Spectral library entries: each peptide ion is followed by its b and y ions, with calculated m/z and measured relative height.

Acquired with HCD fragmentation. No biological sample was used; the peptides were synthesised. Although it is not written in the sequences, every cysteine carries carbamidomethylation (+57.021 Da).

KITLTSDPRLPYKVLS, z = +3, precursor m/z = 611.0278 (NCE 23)
1) [106.050:1] "y1"
2) [219.134:2] "y2"
3) [242.186:1] "b2"
4) [456.318:1] "b4"
5) [536.829:100] "y9++"
6) [688.383:1] "y12++"
7) [693.393:1] "b12++"
8) [744.925:1] "y13++"
9) [757.440:1] "b13++"
10) [759.425:41] "b7"
11) [795.448:5] "y14++"
12) [806.975:2] "b14++"
13) [851.991:3] "y15++"

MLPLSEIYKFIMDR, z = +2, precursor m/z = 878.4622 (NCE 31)
1) [175.119:39] "y1"
2) [245.132:27] "b2"
3) [290.146:4] "y2"
4) [342.185:14] "b3"
5) [421.186:10] "y3"
6) [455.269:3] "b4"
7) [534.270:11] "y4"
8) [542.301:4] "b5"
9) [543.294:3] "y8++"
10) [651.332:13] "y10++"
11) [671.343:6] "b6"
12) [681.339:23] "y5"
13) [707.874:3] "y11++"
14) [756.400:100] "y12++"
15) [809.434:21] "y6"
16) [812.942:3] "y13++"
17) [972.497:40] "y7"
18) [1085.581:21] "y8"
19) [1214.624:11] "y9"
20) [1301.656:19] "y10"
21) [1414.740:4] "y11"

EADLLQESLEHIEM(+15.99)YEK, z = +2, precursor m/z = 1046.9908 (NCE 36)
1) [147.113:12] "y1"
2) [201.087:6] "b2"
3) [276.155:11] "y2"
4) [316.114:100] "b3"
5) [429.198:28] "b4"
6) [439.219:14] "y3"
7) [542.282:9] "b5"
8) [586.254:9] "y4"
9) [670.341:3] "b6"
10) [715.297:15] "y5"
11) [828.381:7] "y6"
12) [965.440:11] "y7"
13) [1094.482:4] "y8"
14) [1207.566:3] "y9"
15) [1265.601:3] "b11"
16) [1294.598:7] "y10"
17) [1423.641:5] "y11"